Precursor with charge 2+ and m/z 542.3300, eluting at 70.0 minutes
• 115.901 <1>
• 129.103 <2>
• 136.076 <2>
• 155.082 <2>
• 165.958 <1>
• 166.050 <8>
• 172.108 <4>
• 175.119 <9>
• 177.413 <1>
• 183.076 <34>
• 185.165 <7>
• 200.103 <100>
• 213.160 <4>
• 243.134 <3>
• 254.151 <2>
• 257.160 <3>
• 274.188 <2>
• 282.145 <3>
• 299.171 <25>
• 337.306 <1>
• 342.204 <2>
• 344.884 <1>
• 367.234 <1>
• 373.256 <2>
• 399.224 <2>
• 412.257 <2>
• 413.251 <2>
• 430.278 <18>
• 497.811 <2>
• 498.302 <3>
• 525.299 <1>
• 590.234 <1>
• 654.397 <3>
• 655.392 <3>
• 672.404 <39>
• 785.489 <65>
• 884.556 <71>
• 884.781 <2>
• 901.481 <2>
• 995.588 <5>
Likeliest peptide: AQVIELGVVR (very strong)
PTMs: none
Elemental formula: C48H86N14O14
Calculated mass: 1082.6448 Da
Error: +0.6 ppm
Explained intensity: 93%
Protein: Putative auto-transporter adhesin head GIN domain-containing protein (RvY_14593-1, A0A1D1VRY5)
Location: 221-230
Taxon: Ramazzottius varieornatus
Stretches of unproven order: A1-Q2, E5-L6
Fragment assignments: a2 (172.108), y1 (175.119), b2-NH3 (183.076), int VI-CO (185.165), b2 (200.103), int VI (213.160), int IE (243.134), y2-NH3 (257.160), y2 (274.188), b3-NH3 (282.145), b3 (299.171), int VIE (342.204), y3 (373.256), int ELGV (399.224), b4 (412.257), y4-NH3 (413.251), y4 (430.278), y9-H2O++ (497.811), y9-NH3++ (498.302), y6-H2O (654.397), y6 (672.404), y7 (785.489), y8 (884.556), y9-NH3 (995.588)

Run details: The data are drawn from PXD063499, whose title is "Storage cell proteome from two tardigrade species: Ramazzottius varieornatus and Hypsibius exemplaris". The study covers Ramazzottius varieornatus and Hypsibius exemplaris. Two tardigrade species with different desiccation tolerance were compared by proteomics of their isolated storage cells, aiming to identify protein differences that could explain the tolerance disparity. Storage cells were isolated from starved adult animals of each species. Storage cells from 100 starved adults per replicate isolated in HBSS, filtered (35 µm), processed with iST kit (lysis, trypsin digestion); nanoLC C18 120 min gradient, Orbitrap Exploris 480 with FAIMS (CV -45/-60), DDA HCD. Experimental condition: material: storage cells; treatment: starved 48 h. Protease used: trypsin. The instrument was Orbitrap Exploris 480, and the fragmentation method was HCD.